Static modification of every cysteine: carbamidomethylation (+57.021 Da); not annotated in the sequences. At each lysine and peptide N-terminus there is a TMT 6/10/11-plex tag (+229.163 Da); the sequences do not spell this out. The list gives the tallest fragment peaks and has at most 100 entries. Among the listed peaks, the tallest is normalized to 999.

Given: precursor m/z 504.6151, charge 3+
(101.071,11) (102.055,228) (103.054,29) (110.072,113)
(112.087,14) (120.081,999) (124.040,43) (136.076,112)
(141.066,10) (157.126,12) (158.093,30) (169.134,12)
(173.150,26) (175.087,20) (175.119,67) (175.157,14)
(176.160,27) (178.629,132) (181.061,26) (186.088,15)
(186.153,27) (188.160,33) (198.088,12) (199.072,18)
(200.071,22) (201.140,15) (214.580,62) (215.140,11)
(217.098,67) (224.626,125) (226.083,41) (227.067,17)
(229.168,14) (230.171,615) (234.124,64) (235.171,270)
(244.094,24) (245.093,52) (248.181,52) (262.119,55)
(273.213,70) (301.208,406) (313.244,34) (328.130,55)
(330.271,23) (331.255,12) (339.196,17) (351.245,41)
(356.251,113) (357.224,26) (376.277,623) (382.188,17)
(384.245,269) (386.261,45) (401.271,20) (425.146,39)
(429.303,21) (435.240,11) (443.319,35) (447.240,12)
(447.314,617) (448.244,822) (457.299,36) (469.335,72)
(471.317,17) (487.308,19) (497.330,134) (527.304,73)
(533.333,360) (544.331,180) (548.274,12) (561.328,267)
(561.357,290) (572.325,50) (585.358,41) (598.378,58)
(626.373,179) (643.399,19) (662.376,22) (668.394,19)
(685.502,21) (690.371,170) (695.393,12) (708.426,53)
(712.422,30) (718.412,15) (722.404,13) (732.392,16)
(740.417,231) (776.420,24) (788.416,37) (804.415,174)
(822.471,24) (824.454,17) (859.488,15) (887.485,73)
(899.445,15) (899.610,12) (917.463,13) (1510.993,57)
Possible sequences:
* AM[+15.9949]IENFNAK (99%)
Measured neutral mass: 1510.823 Da
Identified fragments: immonium E (102.055), immonium F (120.081), internal NA-CO (158.093), internal NA (186.088), internal EN-H2O (226.083), whole tag (230.171), internal NF-CO (234.124), internal EN (244.094), internal NF (262.119), a1 (273.213), b1 (301.208), y1 (376.277), b2-CH4SO (384.245), y2-H2O (429.303), y2 (447.314), b2 (448.244), b3-CH4SO (497.330), a3 (533.333), y3-NH3 (544.331), b3 (561.328), y3 (561.357), b4-CH4SO (626.373), a4 (662.376), b4 (690.371), y4 (708.426), b5-CH4SO (740.417), a5 (776.420), b5 (804.415), y5 (822.471), b6-CH4SO (887.485)

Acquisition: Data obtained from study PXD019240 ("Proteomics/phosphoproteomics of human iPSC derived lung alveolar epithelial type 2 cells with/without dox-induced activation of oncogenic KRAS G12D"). Taxon: Homo sapiens. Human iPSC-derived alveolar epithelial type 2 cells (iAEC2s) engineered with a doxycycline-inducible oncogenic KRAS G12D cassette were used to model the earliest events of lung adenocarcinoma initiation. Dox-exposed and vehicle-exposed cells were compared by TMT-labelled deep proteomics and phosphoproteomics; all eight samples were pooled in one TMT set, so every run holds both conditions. Conditions of this sample: strain: iPSC line with NKX2-1 GFP and SFTPC tdTomato reporters; material: iPSC-derived alveolar epithelial type 2 cells; genotype: doxycycline-inducible KRAS G12D in AAVS1; extract: whole proteome; tmt mix: doxycycline vs vehicle. Enzyme: trypsin. MS used: Q Exactive HF-X. Fragment peaks have been charge-reduced to 1+ wherever their charge could be determined.